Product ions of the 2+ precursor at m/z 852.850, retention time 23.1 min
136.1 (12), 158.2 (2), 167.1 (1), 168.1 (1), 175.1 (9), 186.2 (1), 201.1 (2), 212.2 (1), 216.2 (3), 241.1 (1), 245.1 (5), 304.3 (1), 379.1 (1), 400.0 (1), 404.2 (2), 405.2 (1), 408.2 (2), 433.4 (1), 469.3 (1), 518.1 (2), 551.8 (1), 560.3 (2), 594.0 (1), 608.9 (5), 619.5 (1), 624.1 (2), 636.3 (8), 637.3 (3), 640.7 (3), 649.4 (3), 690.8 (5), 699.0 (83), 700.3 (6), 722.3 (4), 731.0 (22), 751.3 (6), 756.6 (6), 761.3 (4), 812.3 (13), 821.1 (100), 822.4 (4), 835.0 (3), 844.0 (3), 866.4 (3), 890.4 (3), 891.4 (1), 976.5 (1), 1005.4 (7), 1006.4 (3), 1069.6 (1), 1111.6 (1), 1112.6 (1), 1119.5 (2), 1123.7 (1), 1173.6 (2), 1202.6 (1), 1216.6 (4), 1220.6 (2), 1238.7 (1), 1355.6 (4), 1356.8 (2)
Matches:
  EDYPNRDDTNYM(ox)R, 0.99
Modifications: oxidation on M12
Elemental formula: C69H101N21O28S
Calculated monoisotopic mass: 1703.6846 Da
Share of listed intensity explained: 21%
Bonds covered: 6 of 12
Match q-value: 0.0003
Taxon: Mycolicibacterium smegmatis
Measured neutral mass: 1703.685 Da
Residues whose order the peaks leave open: E1-D2, P4-D7, T9-N10, Y11-M12
Peak assignments:
- 731.0: y_11²⁺
- 136.1: imm(Y)
- 175.1: y_1
- 1005.4: b_8
- 700.3: y_5
- 245.1: b_2
- 1355.6: a_11
- 1006.4: b_8 isotope
- 890.4: b_7
- 844.0: parent-H2O²⁺
- 649.4: y_10²⁺
- 158.2: y_1-NH3
- 1220.6: b_10
- 891.4: b_7 isotope

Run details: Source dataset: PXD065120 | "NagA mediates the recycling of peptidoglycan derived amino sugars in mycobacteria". Origin (species): Mycolicibacterium smegmatis. Experimental condition: material: whole cells; medium: Middlebrook 7H9; time: mid-exponential phase (OD600 0.8); genotype: wild type. Digested with trypsin. The instrument used was Orbitrap Fusion. Fragments were measured at unit resolution, so match them within 0.5 m/z.